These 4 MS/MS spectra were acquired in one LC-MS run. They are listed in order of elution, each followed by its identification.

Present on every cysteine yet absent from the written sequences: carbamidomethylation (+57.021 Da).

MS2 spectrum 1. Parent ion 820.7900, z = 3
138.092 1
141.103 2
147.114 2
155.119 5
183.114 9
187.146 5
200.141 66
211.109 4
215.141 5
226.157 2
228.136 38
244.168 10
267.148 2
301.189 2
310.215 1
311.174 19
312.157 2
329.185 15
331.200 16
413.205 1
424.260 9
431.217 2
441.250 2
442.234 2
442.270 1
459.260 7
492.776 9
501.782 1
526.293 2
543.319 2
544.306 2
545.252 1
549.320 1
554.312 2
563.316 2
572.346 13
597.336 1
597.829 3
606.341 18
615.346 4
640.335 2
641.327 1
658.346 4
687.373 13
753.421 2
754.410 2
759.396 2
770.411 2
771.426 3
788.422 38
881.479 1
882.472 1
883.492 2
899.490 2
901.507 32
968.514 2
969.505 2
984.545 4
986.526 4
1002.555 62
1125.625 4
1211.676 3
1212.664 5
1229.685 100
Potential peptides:
1) [+42.0106]-HDIRNQLRRNLTLTDLQSPK	very high, 99%
Matched intensity: 85% | Protein: 2-Hydroxyacid oxidase 2 (HAO2, Q9NYQ3) | Precursor neutral mass: 2459.348 Da | Residues the ladder does not order: H1-R9, N10-L11
Peak annotations: 147.114 y1 | 187.146 int. LT-CO | 200.141 int. NL-CO | 215.141 int. LT | 226.157 y2-H2O | 228.136 int. NL | 244.168 y2 | 311.174 int. NLT-H2O | 329.185 int. NLT | 331.200 y3 | 431.217 int. TLTD | 441.250 y4-H2O | 442.234 y4-NH3 | 442.270 int. NLTL | 459.260 y4 | 492.776 y9-H2O 2+ | 501.782 y9 2+ | 549.320 y10-H2O 2+ | 572.346 y5 | 606.341 y11-H2O 2+ | 615.346 y11 2+ | 687.373 y6 | 770.411 y7-H2O | 771.426 b12-H2O 2+ | 788.422 y7 | 883.492 y8-H2O | 901.507 y8 | 984.545 y9-H2O | 1002.555 y9 | 1211.676 y11-H2O | 1212.664 y11-NH3 | 1229.685 y11

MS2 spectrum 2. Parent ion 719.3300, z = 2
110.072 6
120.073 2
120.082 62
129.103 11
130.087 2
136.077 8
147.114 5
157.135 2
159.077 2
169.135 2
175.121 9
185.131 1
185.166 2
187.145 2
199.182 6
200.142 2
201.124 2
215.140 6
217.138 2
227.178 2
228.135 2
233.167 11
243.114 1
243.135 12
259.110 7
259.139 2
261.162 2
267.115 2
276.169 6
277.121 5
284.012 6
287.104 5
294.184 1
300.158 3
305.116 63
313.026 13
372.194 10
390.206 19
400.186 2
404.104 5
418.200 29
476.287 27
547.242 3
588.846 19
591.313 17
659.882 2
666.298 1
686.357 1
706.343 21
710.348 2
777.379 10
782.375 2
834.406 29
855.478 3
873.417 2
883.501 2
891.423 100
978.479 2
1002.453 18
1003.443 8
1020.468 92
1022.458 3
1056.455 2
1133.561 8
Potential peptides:
1) [+42.0106]-DFIEGGADDSITR	high, 90%
Matched intensity: 80% | Protein: 2-Hydroxyacid oxidase 2 (HAO2, Q9NYQ3) | Precursor neutral mass: 1436.645 Da | Residues the ladder does not order: D1-F2, S10-I11
Peak annotations: 120.082 Imm-F | 175.121 y1 | 187.145 int. IT-CO | 201.124 int. SI | 215.140 int. IT | 233.167 int. FI-CO | 243.135 int. IE | 259.139 y2-NH3 | 261.162 int. FI | 276.169 y2 | 277.121 a2 | 287.104 b2-H2O | 300.158 int. IEG | 305.116 b2 | 390.206 a3 | 400.186 b3-H2O | 418.200 b3 | 476.287 y4 | 547.242 b4 | 591.313 y5 | 706.343 y6 | 777.379 y7 | 834.406 y8 | 873.417 y9-H2O | 891.423 y9 | 1002.453 y10-H2O | 1003.443 y10-NH3 | 1020.468 y10 | 1133.561 y11

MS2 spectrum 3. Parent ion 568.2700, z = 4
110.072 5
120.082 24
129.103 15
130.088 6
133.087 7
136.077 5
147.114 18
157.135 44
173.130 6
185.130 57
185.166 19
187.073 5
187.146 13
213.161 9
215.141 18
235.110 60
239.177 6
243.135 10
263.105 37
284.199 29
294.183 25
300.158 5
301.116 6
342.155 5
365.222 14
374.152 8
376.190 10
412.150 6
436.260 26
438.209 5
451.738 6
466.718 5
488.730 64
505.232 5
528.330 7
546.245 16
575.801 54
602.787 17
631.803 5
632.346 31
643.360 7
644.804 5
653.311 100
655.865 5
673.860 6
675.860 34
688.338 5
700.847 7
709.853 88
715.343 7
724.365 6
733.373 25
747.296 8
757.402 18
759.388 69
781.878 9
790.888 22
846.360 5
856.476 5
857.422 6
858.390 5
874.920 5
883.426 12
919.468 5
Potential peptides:
1) DFIEGGADDSITRDDNIAAFK	high, 90%
Matched intensity: 38% | Protein: 2-Hydroxyacid oxidase 2 (HAO2, Q9NYQ3) | Precursor neutral mass: 2269.051 Da | Residues the ladder does not order: D1-F2, G5-A7, T12-I17
Peak annotations: 120.082 Imm-F | 129.103 y1-H2O | 130.088 y1-NH3 | 147.114 y1 | 235.110 a2 | 263.105 b2 | 294.183 y2 | 300.158 int. IEG | 301.116 int. GGAD | 365.222 y3 | 376.190 b3 | 436.260 y4 | 505.232 b4 | 575.801 y10 2+ | 632.346 y11 2+ | 675.860 y12 2+ | 724.365 y13-H2O 2+ | 733.373 y13 2+ | 781.878 y14-H2O 2+ | 790.888 y14 2+ | 874.920 y17-NH3 2+ | 883.426 y17 2+

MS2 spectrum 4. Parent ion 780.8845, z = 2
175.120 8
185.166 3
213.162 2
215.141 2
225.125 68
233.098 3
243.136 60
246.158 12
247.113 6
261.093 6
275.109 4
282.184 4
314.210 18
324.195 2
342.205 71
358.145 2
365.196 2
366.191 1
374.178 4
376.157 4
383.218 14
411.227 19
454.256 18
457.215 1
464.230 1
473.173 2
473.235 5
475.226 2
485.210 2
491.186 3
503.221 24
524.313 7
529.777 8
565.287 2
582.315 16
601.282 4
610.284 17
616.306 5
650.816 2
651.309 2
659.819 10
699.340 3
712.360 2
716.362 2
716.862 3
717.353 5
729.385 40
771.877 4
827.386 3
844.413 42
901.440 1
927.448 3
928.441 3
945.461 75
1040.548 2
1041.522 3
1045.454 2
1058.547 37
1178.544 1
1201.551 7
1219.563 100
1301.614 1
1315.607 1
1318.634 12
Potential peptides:
1) [+43.0058]-SLVCLTDFQAHAR	high, 90%
Matched intensity: 40% | Protein: 2-Hydroxyacid oxidase 2 (HAO2, Q9NYQ3) | Precursor neutral mass: 1559.754 Da | Residues the ladder does not order: S1-C4
Peak annotations: 175.120 y1 | 185.166 int. LV-CO | 213.162 int. LV | 215.141 int. LT | 246.158 y2 | 365.196 y6 2+ | 366.191 y3-NH3 | 383.218 y3 | 454.256 y4 | 464.230 y8-H2O 2+ | 473.235 y8 2+ | 529.777 y9 2+ | 565.287 y5-NH3 | 582.315 y5 | 601.282 y10-NH3 2+ | 650.816 y11-NH3 2+ | 712.360 y6-NH3 | 729.385 y6 | 771.877 p-H2O 2+ | 827.386 y7-NH3 | 844.413 y7 | 927.448 y8-H2O | 928.441 y8-NH3 | 945.461 y8 | 1041.522 y9-NH3 | 1058.547 y9 | 1201.551 y10-NH3

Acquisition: Sample organism: Homo sapiens. The digesting enzyme was trypsin. Peptide fragmentation: HCD.